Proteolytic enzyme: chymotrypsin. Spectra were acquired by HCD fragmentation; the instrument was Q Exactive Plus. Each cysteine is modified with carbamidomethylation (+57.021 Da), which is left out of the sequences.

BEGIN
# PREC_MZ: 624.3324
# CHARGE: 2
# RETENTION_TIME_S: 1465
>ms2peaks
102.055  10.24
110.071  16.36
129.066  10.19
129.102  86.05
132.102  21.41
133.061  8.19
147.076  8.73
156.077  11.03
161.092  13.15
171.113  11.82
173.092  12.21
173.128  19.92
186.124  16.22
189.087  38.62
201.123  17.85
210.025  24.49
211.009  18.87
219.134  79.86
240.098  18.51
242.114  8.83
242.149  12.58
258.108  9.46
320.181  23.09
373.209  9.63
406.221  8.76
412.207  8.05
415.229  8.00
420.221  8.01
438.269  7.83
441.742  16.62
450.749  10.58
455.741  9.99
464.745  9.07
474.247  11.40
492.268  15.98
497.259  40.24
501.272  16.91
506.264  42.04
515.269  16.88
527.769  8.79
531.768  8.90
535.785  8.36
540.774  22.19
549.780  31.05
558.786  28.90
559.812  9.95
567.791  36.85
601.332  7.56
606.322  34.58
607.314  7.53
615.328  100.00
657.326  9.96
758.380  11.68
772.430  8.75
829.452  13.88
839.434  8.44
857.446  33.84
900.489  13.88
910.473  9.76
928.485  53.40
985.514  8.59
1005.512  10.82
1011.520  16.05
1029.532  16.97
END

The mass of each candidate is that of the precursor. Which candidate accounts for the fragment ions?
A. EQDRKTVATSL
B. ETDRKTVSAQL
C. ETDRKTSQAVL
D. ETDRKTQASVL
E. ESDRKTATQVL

The peptide is EQDRKTVATSL (A).

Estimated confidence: confident, 99%
Fragment ions: a1 at 102.055, y1 at 132.102, int(TS-28) at 161.092, int(VA) at 171.113, int(AT) at 173.092, int(TS) at 189.087, y2-18 at 201.123, y2 at 219.134, b2-18 at 240.098, b2 at 258.108, y3 at 320.181, y4-18 at 373.209, b7-18(2+) at 420.221, y8(2+) at 438.269, b8-18(2+) at 455.741, b8(2+) at 464.745, b9-18(2+) at 506.264, b9(2+) at 515.269, b10-18(2+) at 549.780, b10(2+) at 558.786, y10(2+) at 559.812, prec-18(2+) at 615.328, b5 at 657.326, b6 at 758.380, a7 at 829.452, b7-18 at 839.434, b7 at 857.446, a8 at 900.489, b8-18 at 910.473, b8 at 928.485, b9-18 at 1011.520, b9 at 1029.532